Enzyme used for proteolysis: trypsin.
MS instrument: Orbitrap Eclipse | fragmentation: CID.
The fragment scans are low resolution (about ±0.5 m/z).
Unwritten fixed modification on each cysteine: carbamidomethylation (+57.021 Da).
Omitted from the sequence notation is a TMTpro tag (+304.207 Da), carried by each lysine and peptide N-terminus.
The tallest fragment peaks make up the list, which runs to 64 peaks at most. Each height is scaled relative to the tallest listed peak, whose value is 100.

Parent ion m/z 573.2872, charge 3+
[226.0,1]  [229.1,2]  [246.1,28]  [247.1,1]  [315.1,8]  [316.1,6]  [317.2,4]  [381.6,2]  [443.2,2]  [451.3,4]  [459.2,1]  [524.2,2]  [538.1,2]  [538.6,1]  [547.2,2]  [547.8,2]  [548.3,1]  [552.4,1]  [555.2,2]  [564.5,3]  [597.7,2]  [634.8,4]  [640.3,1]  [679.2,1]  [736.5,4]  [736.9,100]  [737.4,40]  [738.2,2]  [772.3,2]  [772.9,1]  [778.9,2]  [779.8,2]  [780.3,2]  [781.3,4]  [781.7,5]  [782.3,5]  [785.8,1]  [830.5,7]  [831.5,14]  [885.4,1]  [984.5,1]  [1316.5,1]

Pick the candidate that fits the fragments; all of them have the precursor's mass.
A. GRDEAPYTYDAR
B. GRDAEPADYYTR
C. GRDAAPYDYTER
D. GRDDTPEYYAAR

Select A (GRDEAPYTYDAR). Matched ions (b and y): 11 for A, 6 for B, 3 for C and 6 for D.

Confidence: confident, 99%
Matched peaks: y2 (246.1), y4 (524.2), y7 (885.4), b7^2 (547.2), b10^2 (736.9), y2-NH3 (229.1)